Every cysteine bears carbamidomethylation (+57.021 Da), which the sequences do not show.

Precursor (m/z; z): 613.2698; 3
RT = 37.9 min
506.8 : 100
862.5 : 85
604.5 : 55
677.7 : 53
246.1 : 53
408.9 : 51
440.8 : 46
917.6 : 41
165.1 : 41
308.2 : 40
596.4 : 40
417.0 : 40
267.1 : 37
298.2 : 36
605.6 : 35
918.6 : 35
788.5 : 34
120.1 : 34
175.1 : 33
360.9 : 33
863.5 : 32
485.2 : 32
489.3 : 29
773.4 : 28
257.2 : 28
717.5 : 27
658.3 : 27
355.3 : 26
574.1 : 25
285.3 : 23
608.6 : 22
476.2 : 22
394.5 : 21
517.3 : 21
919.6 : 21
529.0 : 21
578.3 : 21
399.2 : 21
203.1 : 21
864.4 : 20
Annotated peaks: y1 (175.1), y2 (246.1), y7 (862.5), y11++ (677.7), b4 (485.2), b7++ (408.9), a2 (257.2), imm F (120.1), y7 isotope (863.5)
Ranking: {"HFEAPPHCPMCLDAR": "almost certain, 99%"}
Elemental formula: C78H116N24O22S3
Error: +1.0 ppm
Share of listed intensity explained: 28%
Cleavages seen: 5 of 14
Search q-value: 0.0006
Stretches of unproven order: H1-A4, P5-H7, P9-D13

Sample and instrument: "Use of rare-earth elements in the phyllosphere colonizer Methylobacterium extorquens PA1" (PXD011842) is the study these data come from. Species sampled: Methylorubrum extorquens PA1. Conditions of this sample: strain: PA1; material: bacterial cells. Proteins were subjected to digestion with trypsin. Instrument: Orbitrap Fusion; fragmentation: HCD. Expect fragment mass errors of up to 0.5 m/z.